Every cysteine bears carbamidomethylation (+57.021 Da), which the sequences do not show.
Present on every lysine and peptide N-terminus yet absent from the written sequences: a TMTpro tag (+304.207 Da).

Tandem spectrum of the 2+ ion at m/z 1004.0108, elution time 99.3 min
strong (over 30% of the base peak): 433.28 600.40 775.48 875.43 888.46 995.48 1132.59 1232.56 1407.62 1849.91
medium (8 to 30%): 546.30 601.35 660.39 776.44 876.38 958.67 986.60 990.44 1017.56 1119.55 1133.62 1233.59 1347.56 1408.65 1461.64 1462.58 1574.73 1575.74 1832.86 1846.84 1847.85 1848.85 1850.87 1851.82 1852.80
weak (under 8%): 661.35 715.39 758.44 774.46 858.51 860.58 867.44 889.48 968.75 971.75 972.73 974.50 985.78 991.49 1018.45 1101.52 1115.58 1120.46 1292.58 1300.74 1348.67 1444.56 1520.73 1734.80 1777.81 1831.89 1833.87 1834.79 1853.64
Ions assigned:
875.43: y7
775.48: b4
1132.59: b7
600.40: y5
1232.56: y10
1407.62: b9
995.48: precursor-H2O++
888.46: b5
433.28: b1
1233.59: y10 isotope
876.38: y7 isotope
1574.73: y13
1119.55: y9
990.44: y8
1461.64: y12
1408.65: b9 isotope
1017.56: b6
1133.62: b7 isotope
776.44: b4 isotope
660.39: b3
1462.58: y12 isotope
1347.56: y11
546.30: b2
601.35: y5 isotope
1832.86: b13
1575.74: y13 isotope
1115.58: b7-NH3
758.44: b4-NH3
1120.46: y9 isotope
1520.73: b10
1292.58: b8
1018.45: b6 isotope
1833.87: b13 isotope
991.49: y8 isotope
858.51: y7-NH3
1101.52: y9-H2O
715.39: y6
1348.67: y11 isotope
889.48: b5 isotope
860.58: a5
661.35: b3 isotope
1444.56: y12-NH3
Possible peptides: {"QLNDIEDCDLNVVR": "99%"}
Elemental formula: C77[13C]7H140N22[15N]2O30S
Precursor mass error: +0.3 ppm
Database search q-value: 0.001
Organism: Homo sapiens
Observed mass: 2006.007 Da
Order not fixed by the main ion series: N11-V13

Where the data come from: The sample analysed here came from Homo sapiens. The sample: strain: HEK293; material: streptavidin pulldown of cell lysate; extract: biotinylated proteins (BASU proximity labelling, streptavidin enrichment); mixed conditions: ZIKV sfRNA-BoxB or control RNA motif, Zika virus or mock infection. Protease: trypsin. These are CID spectra acquired on Q Exactive HF. Fragment tolerance: 0.5 m/z.